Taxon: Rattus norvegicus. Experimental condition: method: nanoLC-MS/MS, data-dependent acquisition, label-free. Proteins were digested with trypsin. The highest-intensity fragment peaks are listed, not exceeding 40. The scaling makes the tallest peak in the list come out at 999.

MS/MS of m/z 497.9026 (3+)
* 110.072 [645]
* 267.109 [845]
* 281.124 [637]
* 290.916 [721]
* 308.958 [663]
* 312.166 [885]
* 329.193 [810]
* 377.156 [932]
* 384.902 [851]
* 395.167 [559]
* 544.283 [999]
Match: HEQPSPSNAGGTPGR, fairly high
Modifications: none
Chemical formula: C60H94N22O23
Precursor error: -0.2 ppm
Neutral mass: 1490.686 Da
Residues whose order the peaks leave open: H1-E2, P4-A9, G10-T12, P13-R15
Peak identities: 329.193 -> y3+, 544.283 -> y6+, 267.109 -> b2+, 395.167 -> b3+, 312.166 -> y3-NH3+, 377.156 -> b3-H2O+, 281.124 -> b5-H2O++, 110.072 -> immonium H